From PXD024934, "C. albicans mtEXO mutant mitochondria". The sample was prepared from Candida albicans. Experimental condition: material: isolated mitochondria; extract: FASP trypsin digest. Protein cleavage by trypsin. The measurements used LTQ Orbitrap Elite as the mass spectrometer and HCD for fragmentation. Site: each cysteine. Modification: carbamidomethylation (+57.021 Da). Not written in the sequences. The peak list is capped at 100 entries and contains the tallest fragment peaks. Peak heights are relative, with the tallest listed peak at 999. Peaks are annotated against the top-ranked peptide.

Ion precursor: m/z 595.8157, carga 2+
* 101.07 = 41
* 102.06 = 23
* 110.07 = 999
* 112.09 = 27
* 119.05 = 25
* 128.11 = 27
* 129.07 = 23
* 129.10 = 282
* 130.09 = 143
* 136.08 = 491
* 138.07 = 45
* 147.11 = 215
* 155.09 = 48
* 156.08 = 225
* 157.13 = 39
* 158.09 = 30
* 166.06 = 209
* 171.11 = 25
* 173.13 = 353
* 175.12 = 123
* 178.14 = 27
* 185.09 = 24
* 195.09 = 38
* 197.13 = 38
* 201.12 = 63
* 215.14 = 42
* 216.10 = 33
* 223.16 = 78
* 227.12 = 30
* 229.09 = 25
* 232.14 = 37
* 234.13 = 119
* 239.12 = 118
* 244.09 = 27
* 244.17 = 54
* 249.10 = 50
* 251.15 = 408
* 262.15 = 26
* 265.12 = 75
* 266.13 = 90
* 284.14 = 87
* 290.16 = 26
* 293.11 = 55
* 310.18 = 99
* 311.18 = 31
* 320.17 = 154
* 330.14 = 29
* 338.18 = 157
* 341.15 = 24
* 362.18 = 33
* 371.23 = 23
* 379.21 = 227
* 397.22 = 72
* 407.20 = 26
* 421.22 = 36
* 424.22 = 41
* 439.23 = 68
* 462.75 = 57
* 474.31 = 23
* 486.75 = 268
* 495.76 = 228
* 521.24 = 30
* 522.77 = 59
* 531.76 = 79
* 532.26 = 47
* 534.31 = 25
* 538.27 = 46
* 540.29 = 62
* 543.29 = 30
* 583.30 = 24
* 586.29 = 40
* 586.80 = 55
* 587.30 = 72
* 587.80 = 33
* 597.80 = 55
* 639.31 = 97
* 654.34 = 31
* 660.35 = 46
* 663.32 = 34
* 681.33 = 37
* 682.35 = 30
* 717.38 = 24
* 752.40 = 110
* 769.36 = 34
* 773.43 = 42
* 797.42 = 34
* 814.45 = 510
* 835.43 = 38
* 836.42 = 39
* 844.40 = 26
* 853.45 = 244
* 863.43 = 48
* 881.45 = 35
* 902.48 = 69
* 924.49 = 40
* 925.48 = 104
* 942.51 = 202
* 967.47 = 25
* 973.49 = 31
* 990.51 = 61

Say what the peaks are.
  110.07 immonium H
  136.08 immonium Y
  251.15 IH internal
  173.13 a2
  129.10 y1-H2O
  486.75 y8-H2O++
  853.45 y7
  495.76 y8++
  147.11 y1
  338.18 b3
  320.17 b3-H2O
  130.09 y1-NH3
  239.12 HT internal
  752.40 y6
  310.18 y2
  639.31 y5
  223.16 IH-CO internal
  587.30 p-NH3++
  439.23 b4
  201.12 b2
  990.51 y8
  538.27 y4
  215.14 TL internal
  424.22 y3
  836.42 y7-NH3
  197.13 TL-H2O internal
  835.43 y7-H2O
  421.22 b4-H2O
  881.45 b8
  216.10 TN internal
  543.29 y9-H2O++
  521.24 y4-NH3
  330.14 TNN internal
  407.20 y3-NH3
  534.31 b5-H2O
  229.09 NN internal

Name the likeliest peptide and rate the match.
{"SIHTLTNNYK": 0.99}